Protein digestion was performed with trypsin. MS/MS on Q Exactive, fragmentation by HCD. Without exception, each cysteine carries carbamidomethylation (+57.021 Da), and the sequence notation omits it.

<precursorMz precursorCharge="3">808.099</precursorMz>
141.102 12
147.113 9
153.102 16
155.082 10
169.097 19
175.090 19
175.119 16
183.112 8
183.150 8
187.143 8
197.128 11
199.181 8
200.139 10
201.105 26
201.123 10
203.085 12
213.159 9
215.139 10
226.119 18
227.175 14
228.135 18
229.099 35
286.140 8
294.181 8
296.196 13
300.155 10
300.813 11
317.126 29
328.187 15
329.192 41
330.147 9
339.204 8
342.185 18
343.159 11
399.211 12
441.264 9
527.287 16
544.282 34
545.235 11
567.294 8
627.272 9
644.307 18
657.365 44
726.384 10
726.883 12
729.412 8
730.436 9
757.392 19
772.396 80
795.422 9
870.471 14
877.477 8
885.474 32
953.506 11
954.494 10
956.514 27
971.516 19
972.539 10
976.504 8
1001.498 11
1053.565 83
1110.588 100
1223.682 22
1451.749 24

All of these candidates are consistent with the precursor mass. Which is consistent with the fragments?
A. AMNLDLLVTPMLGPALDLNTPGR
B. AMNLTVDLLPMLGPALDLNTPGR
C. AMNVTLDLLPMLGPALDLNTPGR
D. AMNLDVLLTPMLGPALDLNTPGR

AMNLDVLLTPMLGPALDLNTPGR, candidate D.

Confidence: almost certain, 99%
Peak assignments: internal PA-CO (141.102); internal GP (155.082); internal PA (169.097); a2 (175.090); y1 (175.119); internal LT-CO (187.143); internal LT-H2O (197.128); internal LL-CO (199.181); internal NL-CO (200.139); internal PM-CO (201.105); b2 (203.085); internal VL (213.159); internal LT (215.139); internal GPA (226.119); internal LL (227.175); internal NL (228.135); internal PM (229.099); internal ALD (300.155); b3 (317.126); internal LDV (328.187); y3 (329.192); internal TPM (330.147); internal LGPA (339.204); internal PML (342.185); internal NLD (343.159); y10++ (527.287); y5 (544.282); b5 (545.235); internal PMLGPA (567.294); b6-NH3 (627.272); b6 (644.307); y6 (657.365); y14++ (726.384); y14++ 13C (726.883); b7 (757.392); y7 (772.396); b8 (870.471); y8 (885.474); b9-H2O (953.506); b9-NH3 (954.494); y9 (956.514); b9 (971.516); y10 (1053.565); y11 (1110.588); y12 (1223.682); y14 (1451.749)